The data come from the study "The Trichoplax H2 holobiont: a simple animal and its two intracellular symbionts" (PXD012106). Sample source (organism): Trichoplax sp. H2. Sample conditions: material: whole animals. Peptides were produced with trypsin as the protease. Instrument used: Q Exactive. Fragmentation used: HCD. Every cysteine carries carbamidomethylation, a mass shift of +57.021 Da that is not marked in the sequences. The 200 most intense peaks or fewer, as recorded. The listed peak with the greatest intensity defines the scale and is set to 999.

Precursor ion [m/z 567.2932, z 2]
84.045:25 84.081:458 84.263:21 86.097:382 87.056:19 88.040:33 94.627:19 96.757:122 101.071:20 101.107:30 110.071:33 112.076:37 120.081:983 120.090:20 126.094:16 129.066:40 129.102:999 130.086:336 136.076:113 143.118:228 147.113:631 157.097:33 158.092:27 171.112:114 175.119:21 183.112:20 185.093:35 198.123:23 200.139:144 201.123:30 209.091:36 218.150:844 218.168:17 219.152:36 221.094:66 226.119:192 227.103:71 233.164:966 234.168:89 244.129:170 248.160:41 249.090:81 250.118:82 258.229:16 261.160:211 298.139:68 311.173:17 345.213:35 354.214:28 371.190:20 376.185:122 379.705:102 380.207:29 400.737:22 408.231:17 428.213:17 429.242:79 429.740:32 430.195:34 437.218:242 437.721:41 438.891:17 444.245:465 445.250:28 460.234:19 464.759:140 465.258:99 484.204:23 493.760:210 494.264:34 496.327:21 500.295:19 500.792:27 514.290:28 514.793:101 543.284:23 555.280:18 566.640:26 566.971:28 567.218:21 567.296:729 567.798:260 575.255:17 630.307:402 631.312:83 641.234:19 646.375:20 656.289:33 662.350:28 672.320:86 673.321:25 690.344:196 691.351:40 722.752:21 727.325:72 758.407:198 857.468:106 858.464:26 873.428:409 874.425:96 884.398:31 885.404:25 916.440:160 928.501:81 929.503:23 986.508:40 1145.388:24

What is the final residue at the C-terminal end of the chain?
The residue is lysine (K).

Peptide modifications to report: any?
No, none.

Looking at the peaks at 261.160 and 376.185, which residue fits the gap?
It works out to 115.025, which fits aspartate (D) (residue mass 115.027).

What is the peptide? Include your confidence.
FLDKGEPEAK 0.99

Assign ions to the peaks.
84.045: immonium E-H2O | 84.081: immonium K-NH3 | 86.097: immonium L/I | 88.040: immonium D | 101.107: immonium K | 120.081: immonium F | 129.102: y(1)-H2O | 130.086: y(1)-NH3 | 147.113: y(1) | 200.139: y(2)-H2O | 201.123: y(2)-NH3 | 209.091: internal-EP-H2O | 218.150: y(2) | 219.152: y(2) isotope | 227.103: internal-EP | 233.164: a(2) | 234.168: a(2) isotope | 244.129: internal-DK | 261.160: b(2) | 298.139: internal-PEA | 371.190: y(7)-NH3++ | 376.185: b(3) | 379.705: y(7)++ | 380.207: y(7)++ isotope | 428.213: y(8)-H2O++ | 430.195: internal-DKGE | 437.218: y(8)++ | 437.721: y(8)++ isotope | 444.245: y(4) | 445.250: y(4) isotope | 493.760: y(9)++ | 494.264: y(9)++ isotope | 555.280: y(5)-H2O | 567.296: prec++ | 567.798: prec++ isotope | 630.307: y(6) | 631.312: y(6) isotope | 662.350: a(6) | 690.344: b(6) | 691.351: b(6) isotope | 758.407: y(7) | 873.428: y(8) | 874.425: y(8) isotope | 916.440: b(8) | 986.508: y(9)

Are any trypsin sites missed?
The count is 1, after K4.

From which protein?
14-3-3 domain-containing protein (TRIADDRAFT_63361, B3S468, Trichoplax adhaerens), residues 70 to 79.

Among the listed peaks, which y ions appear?
y1, y2, y4, y6, y7, y8 and y9.